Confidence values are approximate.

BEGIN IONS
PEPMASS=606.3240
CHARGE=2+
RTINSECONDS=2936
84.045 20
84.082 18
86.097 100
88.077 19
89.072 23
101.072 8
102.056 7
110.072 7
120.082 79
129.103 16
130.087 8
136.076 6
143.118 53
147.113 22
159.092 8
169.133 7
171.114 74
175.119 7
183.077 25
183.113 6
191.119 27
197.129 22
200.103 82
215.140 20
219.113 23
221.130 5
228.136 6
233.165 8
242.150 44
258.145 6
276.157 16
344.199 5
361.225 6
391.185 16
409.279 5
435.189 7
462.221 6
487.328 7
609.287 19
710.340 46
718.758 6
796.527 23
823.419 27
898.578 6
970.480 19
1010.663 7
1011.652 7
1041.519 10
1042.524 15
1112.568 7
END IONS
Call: VAAFITFADEK
Match confidence: secure, 99%
Elemental formula: C57H86N12O17
Monoisotopic mass: 1210.6234 Da
Precursor error: +8.3 ppm
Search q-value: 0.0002
Protein match: RNA-binding region RNP-1 domain-containing protein (DDB_G0275459, Q75K16)
Species: Dictyostelium discoideum
Measured neutral mass: 1210.633 Da
Peak annotations:
84.05  immonium E-H2O
84.08  immonium K-NH3
86.10  immonium L/I
102.06  immonium E
120.08  immonium F
129.10  y1-H2O
130.09  y1-NH3
143.12  a2
147.11  y1
171.11  b2
191.12  int. AF-CO
197.13  int. IT-H2O
215.14  int. IT
219.11  int. AF
242.15  b3
258.15  y2-H2O
276.16  y2
391.19  y3
435.19  int. TFAD
462.22  y4
609.29  y5
710.34  y6
823.42  y7
970.48  y8
1041.52  y9
1112.57  y10

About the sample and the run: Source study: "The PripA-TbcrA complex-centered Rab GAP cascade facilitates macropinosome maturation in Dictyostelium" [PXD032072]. The sample was taken from Dictyostelium discoideum. The peptides result from digestion with trypsin. The measurements used Q Exactive as the mass spectrometer and HCD for fragmentation.